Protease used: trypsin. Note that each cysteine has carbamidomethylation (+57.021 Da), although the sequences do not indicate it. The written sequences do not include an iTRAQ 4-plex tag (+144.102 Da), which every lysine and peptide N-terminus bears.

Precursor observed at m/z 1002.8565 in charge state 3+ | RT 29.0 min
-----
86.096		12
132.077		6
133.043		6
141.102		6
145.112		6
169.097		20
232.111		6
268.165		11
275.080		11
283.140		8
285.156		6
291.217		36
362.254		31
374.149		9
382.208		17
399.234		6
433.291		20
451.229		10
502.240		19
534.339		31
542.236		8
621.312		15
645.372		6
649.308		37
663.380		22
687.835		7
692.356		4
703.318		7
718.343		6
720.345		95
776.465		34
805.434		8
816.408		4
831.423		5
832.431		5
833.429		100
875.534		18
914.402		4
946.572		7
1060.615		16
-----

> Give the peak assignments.
y1 +K (291.217); y2 +A (362.254); y3 +A (433.291); y4 +T (534.339); y5 +E (663.380); y6 +L (776.465); y7 +V (875.534); y8 +A (946.572); y9 +N (1060.615); b3 +ENN (502.240); b4 +F (649.308); b5 +A (720.345); b6 +L (833.429); y5-H2O (645.372); b5-NH3 (703.318); b6-NH3 (816.408); a4 (621.312); a6 (805.434); PA-CO internal (141.102); PA internal (169.097); PAV internal (268.165); NC internal (275.080); AVN internal (285.156); VNC internal (374.149); PAVN internal (382.208); immonium L/I (86.096); immonium C(cam) (133.043)

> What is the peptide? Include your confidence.
ENNFALPAVNCVGTDSINAVLETAAK (very strong)

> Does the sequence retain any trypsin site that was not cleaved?
Missed cleavages: none.

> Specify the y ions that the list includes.
y1, y2, y3, y4, y5, y6, y7, y8 and y9.

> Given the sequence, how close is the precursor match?
Calculation gives m/z 1002.8530, hence an error of +3.5 ppm.

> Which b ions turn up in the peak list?
b3, b4, b5 and b6.